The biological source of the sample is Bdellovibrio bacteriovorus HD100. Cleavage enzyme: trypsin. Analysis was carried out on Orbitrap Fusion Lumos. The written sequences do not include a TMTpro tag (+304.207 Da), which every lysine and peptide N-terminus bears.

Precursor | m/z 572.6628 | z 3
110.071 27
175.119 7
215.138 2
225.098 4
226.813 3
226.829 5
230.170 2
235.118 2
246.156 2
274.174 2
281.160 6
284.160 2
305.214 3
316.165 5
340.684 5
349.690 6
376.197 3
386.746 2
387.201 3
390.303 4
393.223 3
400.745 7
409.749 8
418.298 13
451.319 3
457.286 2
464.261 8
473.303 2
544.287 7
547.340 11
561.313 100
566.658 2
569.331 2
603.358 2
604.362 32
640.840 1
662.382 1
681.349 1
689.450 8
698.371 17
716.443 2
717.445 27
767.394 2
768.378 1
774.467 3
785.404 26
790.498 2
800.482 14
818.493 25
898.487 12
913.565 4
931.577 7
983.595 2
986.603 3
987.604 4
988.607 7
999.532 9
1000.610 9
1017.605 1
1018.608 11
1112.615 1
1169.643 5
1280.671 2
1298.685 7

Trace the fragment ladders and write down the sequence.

A precursor at m/z 572.6628 with charge 3+ means a neutral mass of 1714.967 Da.

y series, reading in from the C-terminus, initial value water plus a proton (19.018):
y1 175.119: +156.101 = R
y2 246.156: +71.037 = A
y3 393.223: +147.067 = F
y4 464.261: +71.038 = A
y5 561.313: +97.052 = P
y6 698.371: +137.058 = H
y7 785.404: +87.033 = S
y8 898.487: +113.083 = L/I
y9 999.532: +101.045 = T
y10 1112.615: +113.083 = L/I
y11 1169.643: +57.028 = G
y12 1298.685: +129.042 = E
Subtract the last y ion from the whole peptide (MH+): 417.29 = L/I with the terminal +304.21

b ions: N-terminus first, starting mass one proton (1.007):
b1 418.298: +417.291 = L/I with the terminal +304.21
b2 547.340: +129.042 = E
b3 604.362: +57.022 = G
b4 717.445: +113.083 = L/I
b5 818.493: +101.048 = T
b6 931.577: +113.084 = L/I
b7 1018.608: +87.031 = S

Spectrum assigned to IEGLTLSHPAFAR (calc. 1714.969 Da). The masses do not tell L from I, so that choice is not read from the ladders.

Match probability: 99%
Fragment assignments: 110.071 = imm H, 175.119 = y1, 215.138 = int LT, 225.098 = int SH, 235.118 = int HP, 246.156 = y2, 281.160 = y5²⁺, 305.214 = intact tag, 316.165 = int PAF, 349.690 = y6²⁺, 376.197 = y3-NH3, 387.201 = int PAFA, 390.303 = a1, 393.223 = y3, 418.298 = b1, 464.261 = y4, 544.287 = y5-NH3, 547.340 = b2, 561.313 = y5, 566.658 = p-H2O³⁺, 569.331 = b8-H2O²⁺, 604.362 = b3, 640.840 = y12-H2O²⁺, 662.382 = b10²⁺, 681.349 = y6-NH3, 689.450 = a4, 698.371 = y6, 717.445 = b4, 767.394 = y7-H2O, 768.378 = y7-NH3, 785.404 = y7, 790.498 = a5, 800.482 = b5-H2O, 818.493 = b5, 898.487 = y8, 913.565 = b6-H2O, 931.577 = b6, 999.532 = y9, 1018.608 = b7, 1112.615 = y10, 1169.643 = y11, 1280.671 = y12-H2O, 1298.685 = y12